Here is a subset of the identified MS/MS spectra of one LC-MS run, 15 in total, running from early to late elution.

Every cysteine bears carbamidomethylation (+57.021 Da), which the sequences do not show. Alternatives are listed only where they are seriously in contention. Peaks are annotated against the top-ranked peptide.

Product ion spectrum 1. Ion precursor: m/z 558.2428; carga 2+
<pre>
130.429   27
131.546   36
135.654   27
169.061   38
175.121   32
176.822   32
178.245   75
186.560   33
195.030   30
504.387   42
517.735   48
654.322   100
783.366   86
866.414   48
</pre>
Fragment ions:
175.12 → y1+
654.32 → y5+
783.37 → y6+
169.06 → b2-NH3+
Peptide candidates:
- ANM[Oxidation]ESTYQR, 90%
Precursor mass error: -0.2 ppm | Explained intensity: 39% | Cleavages seen: 3 of 8 | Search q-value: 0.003 | Observed mass: 1114.471 Da

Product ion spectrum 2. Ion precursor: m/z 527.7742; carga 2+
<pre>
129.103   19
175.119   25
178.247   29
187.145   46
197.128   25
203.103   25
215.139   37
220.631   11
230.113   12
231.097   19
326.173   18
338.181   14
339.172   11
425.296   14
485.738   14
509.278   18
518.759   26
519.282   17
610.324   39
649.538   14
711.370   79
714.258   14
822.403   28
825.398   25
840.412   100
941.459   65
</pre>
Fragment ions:
509.28 → y4+
610.32 → y5+
711.37 → y6+
840.41 → y7+
941.46 → y8+
215.14 → b2+
129.10 → y1-H2O+
822.40 → y7-H2O+
197.13 → b2-H2O+
326.17 → b3-H2O+
187.15 → a2+
203.10 → int. TT
231.10 → int. TE
Peptide candidates:
- LTETTTNFK, 99%
Precursor mass error: -0.4 ppm | Explained intensity: 70% | Cleavages seen: 5 of 8 | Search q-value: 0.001 | Observed mass: 1053.534 Da

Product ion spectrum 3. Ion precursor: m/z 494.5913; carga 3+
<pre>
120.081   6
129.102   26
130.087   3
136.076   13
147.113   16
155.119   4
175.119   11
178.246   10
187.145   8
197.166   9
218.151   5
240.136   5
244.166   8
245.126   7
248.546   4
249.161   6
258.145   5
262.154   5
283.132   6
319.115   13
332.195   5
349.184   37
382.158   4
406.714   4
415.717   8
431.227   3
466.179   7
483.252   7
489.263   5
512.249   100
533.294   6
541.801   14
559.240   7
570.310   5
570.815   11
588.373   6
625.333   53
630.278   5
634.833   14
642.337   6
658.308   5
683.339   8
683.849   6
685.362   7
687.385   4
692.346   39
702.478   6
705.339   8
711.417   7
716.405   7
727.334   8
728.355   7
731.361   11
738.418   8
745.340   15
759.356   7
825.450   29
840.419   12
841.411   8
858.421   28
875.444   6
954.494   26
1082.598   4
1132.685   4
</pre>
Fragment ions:
175.12 → y1+
262.15 → y2+
349.18 → y3+
512.25 → y4+
625.33 → y5+
738.42 → y6+
825.45 → y7+
954.49 → y8+
1082.60 → y9+
541.80 → y9++
634.83 → y11++
245.13 → y2-NH3+
683.34 → y12-NH3++
727.33 → b7-NH3+
840.42 → b8-NH3+
240.14 → int. EK-H2O
258.15 → int. EK
136.08 → immonium Y
Peptide candidates:
- VNGEKESIIYSSR, 99%
Precursor mass error: -0.1 ppm | Explained intensity: 48% | Cleavages seen: 10 of 12 | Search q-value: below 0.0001 | Observed mass: 1480.752 Da

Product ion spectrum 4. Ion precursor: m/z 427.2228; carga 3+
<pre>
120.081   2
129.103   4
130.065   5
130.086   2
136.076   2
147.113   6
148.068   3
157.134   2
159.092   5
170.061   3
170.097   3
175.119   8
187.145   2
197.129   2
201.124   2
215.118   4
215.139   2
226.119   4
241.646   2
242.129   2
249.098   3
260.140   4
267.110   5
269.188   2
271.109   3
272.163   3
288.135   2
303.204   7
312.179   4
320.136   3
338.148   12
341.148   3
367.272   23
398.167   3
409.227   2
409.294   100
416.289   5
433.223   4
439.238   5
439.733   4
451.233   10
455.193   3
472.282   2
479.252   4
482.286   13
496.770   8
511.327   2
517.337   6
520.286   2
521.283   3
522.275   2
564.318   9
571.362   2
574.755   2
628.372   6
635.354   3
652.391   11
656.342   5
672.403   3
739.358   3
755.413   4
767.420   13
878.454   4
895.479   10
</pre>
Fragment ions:
175.12 → y1+
312.18 → y2+
482.29 → y4+
241.65 → y4++
652.39 → y6+
767.42 → y7+
895.48 → y8+
496.77 → y9++
288.14 → b2+
878.45 → y8-NH3+
439.24 → y8-H2O++
439.73 → y8-NH3++
260.14 → a2+
341.15 → int. PQD
398.17 → int. PQDG
159.09 → immonium W
Peptide candidates:
- WTPQDGLGLHR, 99%
Precursor mass error: -0.3 ppm | Explained intensity: 26% | Cleavages seen: 7 of 10 | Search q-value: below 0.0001 | Observed mass: 1278.647 Da

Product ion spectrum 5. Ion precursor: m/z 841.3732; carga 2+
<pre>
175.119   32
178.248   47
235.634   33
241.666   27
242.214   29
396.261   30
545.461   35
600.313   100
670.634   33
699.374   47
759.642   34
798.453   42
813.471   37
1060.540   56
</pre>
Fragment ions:
175.12 → y1+
600.31 → y6+
699.37 → y7+
798.45 → y8+
1060.54 → y10+
Peptide candidates:
- M[Oxidation]EETDFDVVPAEGAR, 90%
Precursor mass error: +1.0 ppm | Explained intensity: 48% | Cleavages seen: 5 of 14 | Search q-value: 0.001 | Observed mass: 1680.732 Da

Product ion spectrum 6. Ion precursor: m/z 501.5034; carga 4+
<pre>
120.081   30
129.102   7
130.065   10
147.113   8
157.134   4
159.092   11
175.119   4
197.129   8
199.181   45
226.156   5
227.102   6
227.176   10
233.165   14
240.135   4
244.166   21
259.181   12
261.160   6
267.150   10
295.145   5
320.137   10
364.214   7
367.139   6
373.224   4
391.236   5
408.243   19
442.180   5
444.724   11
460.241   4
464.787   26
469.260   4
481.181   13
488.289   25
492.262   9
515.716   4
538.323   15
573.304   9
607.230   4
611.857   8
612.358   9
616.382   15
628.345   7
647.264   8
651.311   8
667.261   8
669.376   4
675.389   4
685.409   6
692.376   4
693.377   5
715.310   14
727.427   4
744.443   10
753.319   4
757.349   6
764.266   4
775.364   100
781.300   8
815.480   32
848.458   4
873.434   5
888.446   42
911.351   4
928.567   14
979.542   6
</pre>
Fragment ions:
147.11 → y1+
244.17 → y2+
391.24 → y3+
488.29 → y4+
616.38 → y5+
744.44 → y6+
815.48 → y7+
408.24 → y7++
928.57 → y8+
464.79 → y8++
538.32 → y9++
611.86 → y10++
367.14 → b3+
481.18 → b4+
667.26 → b5+
781.30 → b6+
129.10 → y1-H2O+
226.16 → y2-H2O+
373.22 → y3-H2O+
364.21 → y6-NH3++
911.35 → b7-NH3+
120.08 → immonium F
159.09 → immonium W
612.36 → y10++ M+1
Peptide candidates:
- DNHNWNFFLAQKPFPK, 99%
Precursor mass error: -0.2 ppm | Explained intensity: 42% | Cleavages seen: 13 of 15 | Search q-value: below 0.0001 | Observed mass: 2001.984 Da

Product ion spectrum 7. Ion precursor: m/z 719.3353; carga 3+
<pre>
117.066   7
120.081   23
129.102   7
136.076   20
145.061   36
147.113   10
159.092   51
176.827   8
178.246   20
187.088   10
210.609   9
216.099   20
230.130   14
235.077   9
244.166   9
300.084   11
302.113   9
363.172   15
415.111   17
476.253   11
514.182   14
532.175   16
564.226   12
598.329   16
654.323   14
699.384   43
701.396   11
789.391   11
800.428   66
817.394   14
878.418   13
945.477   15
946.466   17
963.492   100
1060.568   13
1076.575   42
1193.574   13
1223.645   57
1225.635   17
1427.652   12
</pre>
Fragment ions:
147.11 → y1+
598.33 → y5+
699.38 → y6+
800.43 → y7+
963.49 → y8+
1076.58 → y9+
1223.65 → y10+
145.06 → b2+
216.10 → b3+
129.10 → y1-H2O+
945.48 → y8-H2O+
946.47 → y8-NH3+
117.07 → a2+
302.11 → int. WD
120.08 → immonium F
136.08 → immonium Y
159.09 → immonium W
Peptide candidates:
- SGAWDDDSVFLYTTSNHIK, 99%
Precursor mass error: -0.8 ppm | Explained intensity: 65% | Cleavages seen: 9 of 18 | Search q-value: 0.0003 | Observed mass: 2154.984 Da

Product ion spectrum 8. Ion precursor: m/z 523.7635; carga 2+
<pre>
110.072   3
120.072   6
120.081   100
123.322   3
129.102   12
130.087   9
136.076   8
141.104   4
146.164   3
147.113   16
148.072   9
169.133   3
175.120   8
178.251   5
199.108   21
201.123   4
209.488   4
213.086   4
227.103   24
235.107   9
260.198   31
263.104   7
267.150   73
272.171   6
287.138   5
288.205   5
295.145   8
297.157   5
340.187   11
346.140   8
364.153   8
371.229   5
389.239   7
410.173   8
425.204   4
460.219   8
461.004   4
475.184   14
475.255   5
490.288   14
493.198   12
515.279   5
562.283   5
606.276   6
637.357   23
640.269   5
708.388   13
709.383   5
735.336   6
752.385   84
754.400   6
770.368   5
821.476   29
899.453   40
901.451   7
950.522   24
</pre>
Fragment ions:
147.11 → y1+
260.20 → y2+
389.24 → y3+
490.29 → y4+
637.36 → y5+
752.39 → y6+
899.45 → y7+
295.15 → b2+
410.17 → b3+
129.10 → y1-H2O+
130.09 → y1-NH3+
371.23 → y3-H2O+
267.15 → a2+
235.11 → int. FD-CO
263.10 → int. FD
346.14 → int. DFT-H2O
364.15 → int. DFT
493.20 → int. DFTE
120.08 → immonium F
Peptide candidates:
- FFDFTELK, 99%
Precursor mass error: +0.4 ppm | Explained intensity: 62% | Cleavages seen: 7 of 7 | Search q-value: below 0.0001 | Observed mass: 1045.512 Da

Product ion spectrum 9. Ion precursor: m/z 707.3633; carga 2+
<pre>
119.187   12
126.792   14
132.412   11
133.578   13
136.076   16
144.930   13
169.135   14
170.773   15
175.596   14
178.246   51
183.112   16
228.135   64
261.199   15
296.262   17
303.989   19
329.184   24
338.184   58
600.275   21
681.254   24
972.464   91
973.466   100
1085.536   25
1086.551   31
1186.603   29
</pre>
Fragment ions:
338.18 → y2+
600.28 → y4+
972.46 → y8+
1085.54 → y9+
1186.60 → y10+
228.14 → b2+
329.18 → b3+
136.08 → immonium Y
973.47 → y8+ M+1
Peptide candidates:
- LNTLGMAIFDYR, 90%
Precursor mass error: -0.1 ppm | Explained intensity: 60% | Cleavages seen: 5 of 11 | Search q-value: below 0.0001 | Observed mass: 1412.712 Da

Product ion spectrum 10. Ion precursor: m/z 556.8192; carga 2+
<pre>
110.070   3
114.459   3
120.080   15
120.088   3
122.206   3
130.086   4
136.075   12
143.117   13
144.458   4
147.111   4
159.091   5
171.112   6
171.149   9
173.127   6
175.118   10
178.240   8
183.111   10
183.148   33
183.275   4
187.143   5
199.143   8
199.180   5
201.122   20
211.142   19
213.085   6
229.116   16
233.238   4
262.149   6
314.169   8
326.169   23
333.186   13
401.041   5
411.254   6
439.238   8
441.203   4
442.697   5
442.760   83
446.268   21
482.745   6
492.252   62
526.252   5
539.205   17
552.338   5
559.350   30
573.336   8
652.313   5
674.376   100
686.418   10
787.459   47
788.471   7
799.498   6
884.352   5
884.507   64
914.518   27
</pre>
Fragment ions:
175.12 → y1+
262.15 → y2+
333.19 → y3+
446.27 → y4+
559.35 → y5+
674.38 → y6+
787.46 → y7+
884.51 → y8+
442.76 → y8++
229.12 → b2+
326.17 → b3+
201.12 → a2+
183.15 → int. PL-CO
211.14 → int. PL
213.09 → int. DP
552.34 → int. PLDLL
Peptide candidates:
- LDPLDLLASR, 99%
Precursor mass error: +0.1 ppm | Explained intensity: 61% | Cleavages seen: 8 of 9 | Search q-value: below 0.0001 | Observed mass: 1111.624 Da

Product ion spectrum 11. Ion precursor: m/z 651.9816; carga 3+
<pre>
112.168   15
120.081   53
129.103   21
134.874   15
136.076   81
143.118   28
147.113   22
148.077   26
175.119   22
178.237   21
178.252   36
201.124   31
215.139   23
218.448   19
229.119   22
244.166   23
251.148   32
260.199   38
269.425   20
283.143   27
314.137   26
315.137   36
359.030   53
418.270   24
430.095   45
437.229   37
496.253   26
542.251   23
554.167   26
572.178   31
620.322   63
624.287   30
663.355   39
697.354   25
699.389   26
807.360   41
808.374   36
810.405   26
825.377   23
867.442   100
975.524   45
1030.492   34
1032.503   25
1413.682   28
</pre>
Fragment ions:
147.11 → y1+
260.20 → y2+
418.27 → y4+
663.36 → y6+
810.41 → y7+
867.44 → y8+
1030.49 → y9+
251.15 → b2+
437.23 → b3+
825.38 → b6+
129.10 → y1-H2O+
201.12 → y4-NH3++
807.36 → b6-H2O+
120.08 → immonium F
136.08 → immonium Y
Peptide candidates:
- IHWWDSVYGFNMSAIK, 99%
Precursor mass error: -0.7 ppm | Explained intensity: 42% | Cleavages seen: 10 of 15 | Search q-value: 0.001 | Observed mass: 1952.923 Da

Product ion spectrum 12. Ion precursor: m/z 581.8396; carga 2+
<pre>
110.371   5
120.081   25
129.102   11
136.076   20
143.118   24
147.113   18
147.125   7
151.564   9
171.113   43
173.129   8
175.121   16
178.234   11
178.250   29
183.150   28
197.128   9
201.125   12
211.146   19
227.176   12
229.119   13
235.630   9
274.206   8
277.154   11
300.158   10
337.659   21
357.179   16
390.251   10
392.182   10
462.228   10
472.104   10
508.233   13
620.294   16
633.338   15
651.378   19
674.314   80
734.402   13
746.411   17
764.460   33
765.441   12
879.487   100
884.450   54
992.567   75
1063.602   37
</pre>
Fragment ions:
147.11 → y1+
651.38 → y5+
764.46 → y6+
879.49 → y7+
992.57 → y8+
1063.60 → y9+
171.11 → b2+
129.10 → y1-H2O+
143.12 → a2+
201.13 → int. ID-CO
227.18 → int. LL
229.12 → int. ID
277.15 → int. YI
300.16 → int. AID
392.18 → int. LDY
136.08 → immonium Y
Peptide candidates:
- VAIDLLDYIK, 99%
Precursor mass error: +0.1 ppm | Explained intensity: 49% | Cleavages seen: 6 of 9 | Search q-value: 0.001 | Observed mass: 1161.665 Da

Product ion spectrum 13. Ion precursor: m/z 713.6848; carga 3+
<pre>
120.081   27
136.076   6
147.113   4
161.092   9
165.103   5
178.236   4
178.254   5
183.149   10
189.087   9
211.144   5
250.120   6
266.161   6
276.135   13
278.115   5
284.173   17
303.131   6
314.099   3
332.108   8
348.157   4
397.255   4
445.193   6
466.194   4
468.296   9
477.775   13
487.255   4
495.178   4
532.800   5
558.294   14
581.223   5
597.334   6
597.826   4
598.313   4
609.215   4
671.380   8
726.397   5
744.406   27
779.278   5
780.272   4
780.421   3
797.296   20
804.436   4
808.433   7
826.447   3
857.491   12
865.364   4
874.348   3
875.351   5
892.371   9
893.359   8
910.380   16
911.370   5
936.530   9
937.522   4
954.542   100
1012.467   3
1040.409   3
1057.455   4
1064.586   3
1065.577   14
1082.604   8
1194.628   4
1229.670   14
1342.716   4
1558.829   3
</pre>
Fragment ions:
147.11 → y1+
284.17 → y2+
397.26 → y3+
468.30 → y4+
597.33 → y5+
744.41 → y6+
857.49 → y7+
954.54 → y8+
477.78 → y8++
1082.60 → y9+
1229.67 → y10+
1558.83 → y13+
189.09 → b2+
303.13 → b3+
466.19 → b4+
581.22 → b5+
797.30 → b7+
910.38 → b8+
1057.46 → b9+
266.16 → y2-H2O+
726.40 → y6-H2O+
936.53 → y8-H2O+
937.52 → y8-NH3+
1064.59 → y9-H2O+
1065.58 → y9-NH3+
532.80 → y9-H2O++
779.28 → b7-H2O+
780.27 → b7-NH3+
892.37 → b8-H2O+
893.36 → b8-NH3+
161.09 → a2+
183.15 → int. PI-CO
211.14 → int. PI
250.12 → int. NY-CO
276.14 → int. FQ
278.12 → int. NY
314.10 → int. DTD-H2O
332.11 → int. DTD
348.16 → int. FEA
445.19 → int. DTDI
487.26 → int. PIFE
558.29 → int. PIFEA
671.38 → int. PIFEAI
120.08 → immonium F
136.08 → immonium Y
Peptide candidates:
- TSNYDTDIFQPIFEAIHK, 99%
Precursor mass error: +0.3 ppm | Explained intensity: 86% | Cleavages seen: 15 of 17 | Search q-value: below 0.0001 | Observed mass: 2138.033 Da

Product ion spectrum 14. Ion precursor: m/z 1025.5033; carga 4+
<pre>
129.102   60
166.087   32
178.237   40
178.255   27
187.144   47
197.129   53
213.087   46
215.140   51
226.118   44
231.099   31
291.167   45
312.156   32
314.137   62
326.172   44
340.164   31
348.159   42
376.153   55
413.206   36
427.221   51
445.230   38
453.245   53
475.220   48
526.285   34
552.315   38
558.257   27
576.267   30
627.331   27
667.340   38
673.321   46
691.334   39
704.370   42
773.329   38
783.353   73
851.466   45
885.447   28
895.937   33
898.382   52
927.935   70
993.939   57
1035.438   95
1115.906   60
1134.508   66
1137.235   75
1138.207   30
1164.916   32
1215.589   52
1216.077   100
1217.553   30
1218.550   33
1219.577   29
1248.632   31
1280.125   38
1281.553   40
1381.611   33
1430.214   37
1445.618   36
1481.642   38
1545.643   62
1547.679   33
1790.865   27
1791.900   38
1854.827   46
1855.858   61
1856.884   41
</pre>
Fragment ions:
291.17 → y3+
783.35 → y7+
898.38 → y8+
1035.44 → y9+
1134.51 → y10+
1281.55 → y11+
1545.64 → y13+
773.33 → y13++
927.94 → y16++
215.14 → b2+
445.23 → b4+
691.33 → b6+
129.10 → y1-H2O+
1217.55 → y11-CH4SO+
1790.87 → y16-CH4SO+
895.94 → y16-CH4SO++
197.13 → b2-H2O+
326.17 → b3-H2O+
427.22 → b4-H2O+
526.29 → b5-H2O+
627.33 → b6-CH4SO+
673.32 → b6-H2O+
187.14 → a2+
340.16 → int. PQN
348.16 → int. TVM[Oxidation]
376.15 → int. PDY
453.25 → int. PQNL
475.22 → int. PDYV
552.32 → int. PQNLV
576.27 → int. PDYVT
667.34 → int. PQNLVD
1218.55 → y11-CH4SO+ M+1
Peptide candidates:
- LTETVM[Oxidation]PQNLVDALKPDYVTPLVTYM[Oxidation]VHDSFEESGK, 90%
Precursor mass error: -0.3 ppm | Explained intensity: 52% | Cleavages seen: 11 of 35 | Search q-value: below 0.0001 | Observed mass: 4097.984 Da

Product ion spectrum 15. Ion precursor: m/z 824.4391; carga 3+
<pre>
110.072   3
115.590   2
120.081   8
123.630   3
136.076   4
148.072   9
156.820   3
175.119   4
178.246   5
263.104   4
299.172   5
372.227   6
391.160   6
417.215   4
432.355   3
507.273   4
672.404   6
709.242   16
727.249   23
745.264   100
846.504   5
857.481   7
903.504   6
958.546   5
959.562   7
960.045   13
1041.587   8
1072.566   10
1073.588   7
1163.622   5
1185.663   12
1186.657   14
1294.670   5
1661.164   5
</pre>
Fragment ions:
175.12 → y1+
672.40 → y6+
857.48 → y8+
958.55 → y9+
1072.57 → y10+
1185.66 → y11+
959.56 → y18++
263.10 → b2+
391.16 → b3+
299.17 → int. LNA
110.07 → immonium H
120.08 → immonium F
136.08 → immonium Y
1186.66 → y11+ M+1
Peptide candidates:
- FDQYLNALAHILNTGQGVVLER, 90%
Precursor mass error: -0.6 ppm | Explained intensity: 29% | Cleavages seen: 9 of 21 | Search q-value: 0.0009 | Observed mass: 2470.295 Da

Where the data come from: The sample originates from Caenorhabditis elegans. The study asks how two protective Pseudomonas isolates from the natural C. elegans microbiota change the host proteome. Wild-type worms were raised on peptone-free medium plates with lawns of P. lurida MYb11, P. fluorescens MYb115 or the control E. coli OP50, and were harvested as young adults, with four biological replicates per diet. About 1,500 worms per replicate were lysed with SDS/guanidinium buffer, sonicated with glass beads, reduced, alkylated and digested by SP3. Label-free DDA HCD nanoLC-MS/MS used a 2 h gradient on a 50 cm C18 column with an Orbitrap Fusion Lumos. Sample conditions: material: whole body; genotype: wild type; treatment: Escherichia coli OP50 (control); time: 12 h post L4 (young adult); medium: peptone-free medium plates. Proteolytic enzyme: trypsin. Precursors were fragmented using HCD; instrument: Orbitrap Fusion Lumos.